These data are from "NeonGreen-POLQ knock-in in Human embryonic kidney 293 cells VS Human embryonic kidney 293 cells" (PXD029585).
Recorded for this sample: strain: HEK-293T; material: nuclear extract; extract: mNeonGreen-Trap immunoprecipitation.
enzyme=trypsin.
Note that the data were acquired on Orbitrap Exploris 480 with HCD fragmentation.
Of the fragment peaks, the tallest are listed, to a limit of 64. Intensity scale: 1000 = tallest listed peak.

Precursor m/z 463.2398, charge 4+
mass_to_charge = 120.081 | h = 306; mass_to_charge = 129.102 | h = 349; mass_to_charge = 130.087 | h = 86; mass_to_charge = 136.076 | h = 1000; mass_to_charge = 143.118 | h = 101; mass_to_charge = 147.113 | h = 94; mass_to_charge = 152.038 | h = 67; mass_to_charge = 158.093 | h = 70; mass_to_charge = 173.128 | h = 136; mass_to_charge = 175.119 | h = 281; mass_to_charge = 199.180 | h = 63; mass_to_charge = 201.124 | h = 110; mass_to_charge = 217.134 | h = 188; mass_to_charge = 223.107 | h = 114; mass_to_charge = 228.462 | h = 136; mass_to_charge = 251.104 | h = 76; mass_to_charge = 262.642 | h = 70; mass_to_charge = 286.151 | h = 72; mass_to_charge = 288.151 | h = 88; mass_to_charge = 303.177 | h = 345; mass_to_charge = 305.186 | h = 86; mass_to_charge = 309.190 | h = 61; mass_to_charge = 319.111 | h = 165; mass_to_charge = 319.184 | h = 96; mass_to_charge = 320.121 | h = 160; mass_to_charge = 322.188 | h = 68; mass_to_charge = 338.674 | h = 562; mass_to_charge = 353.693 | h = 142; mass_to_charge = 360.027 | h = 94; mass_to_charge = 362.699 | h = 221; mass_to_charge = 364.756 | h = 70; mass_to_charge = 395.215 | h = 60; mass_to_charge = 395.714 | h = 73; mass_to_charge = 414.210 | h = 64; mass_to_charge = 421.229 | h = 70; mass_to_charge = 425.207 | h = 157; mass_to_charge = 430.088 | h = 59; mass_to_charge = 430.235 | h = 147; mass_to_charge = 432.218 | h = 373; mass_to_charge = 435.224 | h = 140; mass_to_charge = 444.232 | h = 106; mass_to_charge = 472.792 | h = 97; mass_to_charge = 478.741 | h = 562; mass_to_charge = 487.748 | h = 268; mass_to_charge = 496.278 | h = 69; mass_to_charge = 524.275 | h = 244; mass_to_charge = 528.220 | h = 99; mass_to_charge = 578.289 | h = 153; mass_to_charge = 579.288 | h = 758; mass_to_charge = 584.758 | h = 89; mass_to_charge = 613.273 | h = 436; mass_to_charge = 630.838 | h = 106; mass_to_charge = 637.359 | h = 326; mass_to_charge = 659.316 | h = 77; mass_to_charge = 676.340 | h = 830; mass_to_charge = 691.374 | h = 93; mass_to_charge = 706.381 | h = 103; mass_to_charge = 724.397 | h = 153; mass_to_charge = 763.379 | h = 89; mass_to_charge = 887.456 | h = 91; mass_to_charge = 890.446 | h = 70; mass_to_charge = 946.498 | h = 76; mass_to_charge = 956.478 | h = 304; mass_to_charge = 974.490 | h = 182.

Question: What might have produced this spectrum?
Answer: MRHVISYSLSPFEQR (prob. 0.99)

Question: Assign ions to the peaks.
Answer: 175.119 y1, 303.177 y2, 432.218 y3, 579.288 y4, 676.340 y5, 338.674 y5^2, 763.379 y6, 288.151 b2, 425.207 b3, 524.275 b4, 262.642 b4^2, 637.359 b5, 319.184 b5^2, 724.397 b6, 362.699 b6^2, 887.456 b7, 444.232 b7^2, 974.490 b8, 487.748 b8^2, 158.093 y1-NH3, 286.151 y2-NH3, 414.210 y3-H2O, 659.316 y5-NH3, 706.381 b6-H2O, 353.693 b6-H2O^2, 435.224 b7-H2O^2, 956.478 b8-H2O, 478.741 b8-H2O^2, 496.278 a4, 946.498 a8, 173.128 int IS-CO, 201.124 int IS, 223.107 int SY-CO, 251.104 int SY, 120.081 imm(F), 136.076 imm(Y)

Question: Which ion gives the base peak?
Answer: mz=136.076; ion=imm(Y); description=the immonium ion of tyrosine

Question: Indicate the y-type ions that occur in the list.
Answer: y1, y2, y3, y4, y5 and y6.

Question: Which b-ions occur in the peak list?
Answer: b2, b3, b4, b5, b6, b7 and b8.